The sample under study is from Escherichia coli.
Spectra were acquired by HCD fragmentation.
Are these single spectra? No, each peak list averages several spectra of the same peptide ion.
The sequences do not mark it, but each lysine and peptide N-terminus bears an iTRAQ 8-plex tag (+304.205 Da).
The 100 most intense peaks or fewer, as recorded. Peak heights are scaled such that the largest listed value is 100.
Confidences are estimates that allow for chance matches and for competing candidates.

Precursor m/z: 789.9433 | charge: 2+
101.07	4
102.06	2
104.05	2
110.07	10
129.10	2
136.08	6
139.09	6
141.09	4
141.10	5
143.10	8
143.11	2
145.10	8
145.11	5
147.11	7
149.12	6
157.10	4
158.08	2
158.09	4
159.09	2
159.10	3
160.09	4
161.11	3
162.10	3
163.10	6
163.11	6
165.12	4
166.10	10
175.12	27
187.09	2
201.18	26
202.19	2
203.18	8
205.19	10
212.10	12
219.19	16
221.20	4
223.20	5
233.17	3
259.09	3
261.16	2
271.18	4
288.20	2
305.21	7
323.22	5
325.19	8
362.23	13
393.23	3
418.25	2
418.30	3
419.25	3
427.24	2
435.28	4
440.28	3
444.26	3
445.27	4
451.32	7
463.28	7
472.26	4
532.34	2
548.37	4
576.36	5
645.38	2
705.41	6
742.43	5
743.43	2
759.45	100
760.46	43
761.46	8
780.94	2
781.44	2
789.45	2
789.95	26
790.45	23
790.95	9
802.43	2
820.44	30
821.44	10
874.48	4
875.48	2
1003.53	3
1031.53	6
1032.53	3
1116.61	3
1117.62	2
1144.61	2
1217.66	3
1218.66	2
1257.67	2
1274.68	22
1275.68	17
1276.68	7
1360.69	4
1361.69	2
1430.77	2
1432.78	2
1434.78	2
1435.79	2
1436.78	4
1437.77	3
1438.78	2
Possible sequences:
#1 GTLEDPNLFIR (0.99)
Calculated mass: 1577.8720 Da
Intensity explained: 64%
Backbone bonds with an ion: 9 of 10
From protein: Chaperone protein HtpG (htpG, P0A6Z3)
Protein positions: 606-616
Residues whose order the peaks leave open: P6-N7
Assigned peaks:
* 102.06 = imm(E)
* 158.09 = y_1-17
* 175.12 = y_1
* 212.10 = internal PN
* 233.17 = internal LF-28
* 261.16 = internal LF
* 271.18 = y_2-17
* 288.20 = y_2
* 305.21 = tag ion
* 325.19 = internal PNL
* 362.23 = b_1
* 418.25 = y_3-17
* 435.28 = y_3
* 445.27 = b_2-18
* 463.28 = b_2
* 472.26 = internal PNLF
* 548.37 = y_4
* 576.36 = b_3
* 645.38 = y_5-17
* 705.41 = b_4
* 742.43 = y_6-17
* 743.43 = y_6-17 iso1
* 759.45 = y_6
* 760.46 = y_6 iso1
* 761.46 = y_6 iso2
* 780.94 = precursor-18^2+
* 781.44 = precursor-18^2+ iso1
* 789.95 = precursor^2+
* 790.45 = precursor^2+ iso1
* 790.95 = precursor^2+ iso2
* 802.43 = b_5-18
* 820.44 = b_5
* 821.44 = b_5 iso1
* 874.48 = y_7
* 875.48 = y_7 iso1
* 1003.53 = y_8
* 1031.53 = b_7
* 1032.53 = b_7 iso1
* 1116.61 = y_9
* 1117.62 = y_9 iso1
* 1144.61 = b_8
* 1217.66 = y_10
* 1218.66 = y_10 iso1
* 1274.68 = b_9-17
* 1275.68 = b_9-17 iso1
* 1276.68 = b_9-17 iso2